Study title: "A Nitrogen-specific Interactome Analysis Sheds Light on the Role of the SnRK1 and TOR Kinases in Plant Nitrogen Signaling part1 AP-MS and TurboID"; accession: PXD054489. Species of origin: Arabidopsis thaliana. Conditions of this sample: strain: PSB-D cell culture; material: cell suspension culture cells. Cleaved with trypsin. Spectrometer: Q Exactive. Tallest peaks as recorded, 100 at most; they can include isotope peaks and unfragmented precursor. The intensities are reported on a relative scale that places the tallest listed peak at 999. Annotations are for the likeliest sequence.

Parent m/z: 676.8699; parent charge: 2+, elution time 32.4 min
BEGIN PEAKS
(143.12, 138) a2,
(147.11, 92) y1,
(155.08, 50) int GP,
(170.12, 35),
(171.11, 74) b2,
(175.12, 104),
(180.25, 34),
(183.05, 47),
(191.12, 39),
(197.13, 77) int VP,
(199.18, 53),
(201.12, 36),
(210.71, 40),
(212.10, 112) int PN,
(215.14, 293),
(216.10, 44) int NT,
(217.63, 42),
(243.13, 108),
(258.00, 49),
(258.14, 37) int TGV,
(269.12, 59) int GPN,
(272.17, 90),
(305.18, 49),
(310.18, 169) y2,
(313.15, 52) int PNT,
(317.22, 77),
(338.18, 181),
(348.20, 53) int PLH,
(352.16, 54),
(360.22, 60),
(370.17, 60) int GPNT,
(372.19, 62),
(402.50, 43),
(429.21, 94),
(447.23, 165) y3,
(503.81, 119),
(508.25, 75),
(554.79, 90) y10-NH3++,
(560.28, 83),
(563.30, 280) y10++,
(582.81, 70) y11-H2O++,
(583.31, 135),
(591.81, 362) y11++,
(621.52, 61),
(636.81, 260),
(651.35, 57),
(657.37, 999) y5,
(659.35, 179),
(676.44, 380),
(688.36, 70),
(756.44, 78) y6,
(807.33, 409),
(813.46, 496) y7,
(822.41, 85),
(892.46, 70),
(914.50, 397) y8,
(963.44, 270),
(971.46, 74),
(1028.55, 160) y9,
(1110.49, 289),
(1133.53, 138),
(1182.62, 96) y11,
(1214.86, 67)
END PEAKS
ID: GLGPNTGVPLHYK, firm, 99%
PTMs: none; Calculated mass: 1351.7248 Da; Precursor mass error: +0.3 ppm; Share of listed intensity explained: 49%; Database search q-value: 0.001; Residues whose order the peaks leave open: G1-L2, P9-L10